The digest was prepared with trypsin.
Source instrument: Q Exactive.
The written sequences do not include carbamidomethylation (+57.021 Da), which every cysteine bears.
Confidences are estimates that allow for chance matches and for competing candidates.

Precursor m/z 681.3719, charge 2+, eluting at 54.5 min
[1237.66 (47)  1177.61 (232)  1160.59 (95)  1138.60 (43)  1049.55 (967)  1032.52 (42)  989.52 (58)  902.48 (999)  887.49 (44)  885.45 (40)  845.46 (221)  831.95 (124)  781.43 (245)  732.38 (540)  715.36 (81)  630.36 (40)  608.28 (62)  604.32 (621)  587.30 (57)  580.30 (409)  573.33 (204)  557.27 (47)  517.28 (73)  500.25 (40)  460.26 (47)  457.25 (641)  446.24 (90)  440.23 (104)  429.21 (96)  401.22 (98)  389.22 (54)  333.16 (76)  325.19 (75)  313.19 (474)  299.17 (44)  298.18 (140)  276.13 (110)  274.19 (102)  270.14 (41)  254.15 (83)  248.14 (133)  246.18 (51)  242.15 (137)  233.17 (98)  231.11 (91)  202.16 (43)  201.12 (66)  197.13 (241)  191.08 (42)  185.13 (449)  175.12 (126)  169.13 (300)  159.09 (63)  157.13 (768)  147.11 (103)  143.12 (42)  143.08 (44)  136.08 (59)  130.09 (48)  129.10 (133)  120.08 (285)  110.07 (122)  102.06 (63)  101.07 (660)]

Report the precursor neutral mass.
1360.729 Da, obtained as 2 × (m/z − 1.00728).

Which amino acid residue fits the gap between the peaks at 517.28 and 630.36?
The two peaks differ by 113.08; this matches leucine or isoleucine (L/I), residue mass 113.08.

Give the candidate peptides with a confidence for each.
AIQFGLQFPNAR, probability 0.99

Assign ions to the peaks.
y1 175.12; y4 457.25; y5 604.32; y6 732.38; y7 845.46; y8 902.48; y9 1049.55; y10 1177.61; b2 185.13; b3 313.19; b4 460.26; b5 517.28; b6 630.36; y4-NH3 440.23; y5-NH3 587.30; y6-NH3 715.36; y9-NH3 1032.52; y10-NH3 1160.59; b5-NH3 500.25; a2 157.13; int. IQ 242.15; int. QF-CO 248.14; int. QF 276.13; int. GLQ 299.17; int. QFG 333.16; int. IQF 389.22; int. IQFG 446.24; Q immonium 101.07; F immonium 120.08

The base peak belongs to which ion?
The signal at m/z 902.48 is annotated y8: the last 8 residues (GLQFPNAR), charge 1+.